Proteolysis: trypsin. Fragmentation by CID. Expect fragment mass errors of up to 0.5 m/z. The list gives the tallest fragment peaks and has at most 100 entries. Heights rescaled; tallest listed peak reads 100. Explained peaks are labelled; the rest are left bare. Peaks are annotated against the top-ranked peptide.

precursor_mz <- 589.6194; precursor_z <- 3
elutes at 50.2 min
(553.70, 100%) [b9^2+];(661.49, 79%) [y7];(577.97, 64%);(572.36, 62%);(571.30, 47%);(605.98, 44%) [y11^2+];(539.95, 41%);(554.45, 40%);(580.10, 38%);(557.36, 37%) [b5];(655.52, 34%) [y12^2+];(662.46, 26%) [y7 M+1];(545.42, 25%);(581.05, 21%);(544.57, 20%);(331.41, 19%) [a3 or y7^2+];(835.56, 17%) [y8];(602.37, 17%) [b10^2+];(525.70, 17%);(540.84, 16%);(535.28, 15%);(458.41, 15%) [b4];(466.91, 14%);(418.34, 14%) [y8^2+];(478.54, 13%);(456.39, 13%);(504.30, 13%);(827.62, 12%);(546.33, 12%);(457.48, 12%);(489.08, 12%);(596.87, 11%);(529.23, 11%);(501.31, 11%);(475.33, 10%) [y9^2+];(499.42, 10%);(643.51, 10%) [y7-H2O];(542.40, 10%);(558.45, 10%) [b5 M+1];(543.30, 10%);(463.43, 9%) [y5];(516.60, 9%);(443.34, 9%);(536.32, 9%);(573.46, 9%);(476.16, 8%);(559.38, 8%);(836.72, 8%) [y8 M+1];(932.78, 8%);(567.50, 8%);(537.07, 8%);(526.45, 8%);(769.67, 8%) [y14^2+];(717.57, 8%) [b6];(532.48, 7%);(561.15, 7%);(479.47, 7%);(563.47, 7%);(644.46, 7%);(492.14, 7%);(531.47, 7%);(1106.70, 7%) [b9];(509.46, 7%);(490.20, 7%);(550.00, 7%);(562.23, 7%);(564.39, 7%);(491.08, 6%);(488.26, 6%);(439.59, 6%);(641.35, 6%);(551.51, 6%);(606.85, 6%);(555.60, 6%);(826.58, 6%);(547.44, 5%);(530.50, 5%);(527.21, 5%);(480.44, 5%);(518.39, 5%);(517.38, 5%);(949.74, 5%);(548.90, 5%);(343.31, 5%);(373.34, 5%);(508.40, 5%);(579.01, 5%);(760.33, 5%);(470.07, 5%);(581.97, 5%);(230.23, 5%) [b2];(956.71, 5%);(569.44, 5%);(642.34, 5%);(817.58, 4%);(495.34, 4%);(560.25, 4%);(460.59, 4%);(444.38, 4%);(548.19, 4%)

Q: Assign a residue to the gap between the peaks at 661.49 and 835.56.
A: gap=174.07; residue=cysteine (C) with propionamide; residue mass=174.05

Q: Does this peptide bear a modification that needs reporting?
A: Yes, the peptide bears carbamidomethylation on C6 and propionamide on C9.

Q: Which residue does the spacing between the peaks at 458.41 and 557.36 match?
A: They sit 98.95 apart, and that matches valine (V) (residue mass 99.07).

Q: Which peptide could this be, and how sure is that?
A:
#1 TKEVVC[Carbamidomethyl]TNC[Propionamide]PTGTTGK, probable

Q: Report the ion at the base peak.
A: What appears at m/z 553.70 is b9^2+, namely the first 9 residues (TKEVVCTNC), charge 2+.

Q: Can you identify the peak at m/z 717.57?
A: Peak at m/z 717.57, assigned b6: the first 6 residues (TKEVVC), charge 1+.

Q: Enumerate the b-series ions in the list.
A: b2, b4, b5, b6, b9 and b10.